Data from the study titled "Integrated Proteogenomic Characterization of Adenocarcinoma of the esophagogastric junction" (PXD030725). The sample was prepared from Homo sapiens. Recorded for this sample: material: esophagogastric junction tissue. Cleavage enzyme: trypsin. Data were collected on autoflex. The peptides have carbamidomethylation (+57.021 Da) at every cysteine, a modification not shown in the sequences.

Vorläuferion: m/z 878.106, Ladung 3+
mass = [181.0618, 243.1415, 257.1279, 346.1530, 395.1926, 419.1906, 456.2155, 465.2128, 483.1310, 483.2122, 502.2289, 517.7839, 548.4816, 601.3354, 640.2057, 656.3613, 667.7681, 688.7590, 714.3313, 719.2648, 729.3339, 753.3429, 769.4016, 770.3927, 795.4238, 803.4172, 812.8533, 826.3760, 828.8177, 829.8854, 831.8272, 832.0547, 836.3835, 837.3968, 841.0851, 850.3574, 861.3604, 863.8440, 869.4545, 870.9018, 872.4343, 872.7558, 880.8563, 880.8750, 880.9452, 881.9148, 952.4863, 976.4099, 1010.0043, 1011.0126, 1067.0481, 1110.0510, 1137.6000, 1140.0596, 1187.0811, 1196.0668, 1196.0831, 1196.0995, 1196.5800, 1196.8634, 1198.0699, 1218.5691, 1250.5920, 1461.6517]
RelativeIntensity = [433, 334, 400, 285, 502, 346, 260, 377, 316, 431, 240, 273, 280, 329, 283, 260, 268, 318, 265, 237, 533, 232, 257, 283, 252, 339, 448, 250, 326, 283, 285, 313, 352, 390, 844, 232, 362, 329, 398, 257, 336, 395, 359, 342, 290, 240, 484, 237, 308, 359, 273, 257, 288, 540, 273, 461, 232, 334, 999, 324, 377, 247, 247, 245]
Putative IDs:
  IQDGSLDLNAAESGVQHKPSAPQGGR (confidence 85%)
Modified residues: none | Chemical formula: C109H178N36O40 | Intensity explained: 17% | Backbone bonds with an ion: 7 of 25 | Taxon: Homo sapiens | Precursor neutral mass: 2631.296 Da
Marked peaks:
- 769.4016: y(8)
- 517.7839: y(10)^2
- 803.4172: y(16)^2
- 952.4863: y(19)^2
- 1010.0043: y(20)^2
- 1110.0510: y(22)^2
- 1196.0831: y(24)^2
- 729.3339: b(7)
- 1187.0811: y(24)-H2O^2
- 483.2122: b(5)-H2O
- 872.4343: precursor-NH3^3